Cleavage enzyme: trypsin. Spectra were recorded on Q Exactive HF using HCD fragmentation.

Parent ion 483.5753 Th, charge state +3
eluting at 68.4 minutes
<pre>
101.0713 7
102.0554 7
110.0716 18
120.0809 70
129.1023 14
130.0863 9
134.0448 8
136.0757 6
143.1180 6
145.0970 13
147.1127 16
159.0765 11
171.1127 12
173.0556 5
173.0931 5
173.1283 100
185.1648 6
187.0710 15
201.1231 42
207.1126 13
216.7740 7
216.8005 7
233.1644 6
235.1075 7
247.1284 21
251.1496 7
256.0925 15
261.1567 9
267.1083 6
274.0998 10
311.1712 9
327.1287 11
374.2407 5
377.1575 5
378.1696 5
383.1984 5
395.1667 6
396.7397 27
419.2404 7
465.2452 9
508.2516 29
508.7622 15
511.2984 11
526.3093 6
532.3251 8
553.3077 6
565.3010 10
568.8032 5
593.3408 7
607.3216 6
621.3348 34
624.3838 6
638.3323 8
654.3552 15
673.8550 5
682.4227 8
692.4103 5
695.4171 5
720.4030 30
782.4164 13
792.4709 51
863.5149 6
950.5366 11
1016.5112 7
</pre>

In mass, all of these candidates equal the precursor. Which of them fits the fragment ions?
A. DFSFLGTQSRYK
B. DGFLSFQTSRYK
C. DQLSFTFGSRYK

Option B. The b and y ions that match come to 3 for A, 9 for B and 2 for C.

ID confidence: almost certain
Peak identities:
Imm-Q	101.07
Imm-F	120.08
y(1)-H2O	129.10
y(1)-NH3	130.09
Imm-Y	136.08
y(1)	147.11
b(2)	173.06
y(6)-NH3++	383.20
y(7)++	465.25
internal-TSRY	508.25
y(8)++	508.76
y(4)	553.31
y(9)++	565.30
y(5)	654.36
y(6)	782.42
y(8)	1016.51
Probable co-eluting peptide: SLLGESAPALHLNK, charge 3, m/z 483.94; its peaks: b(2) 201.12, y(2) 261.16, y(3) 374.24, y(4) 511.30, y(5) 624.38, y(6) 695.42, y(7) 792.47, y(8) 863.51, y(9) 950.54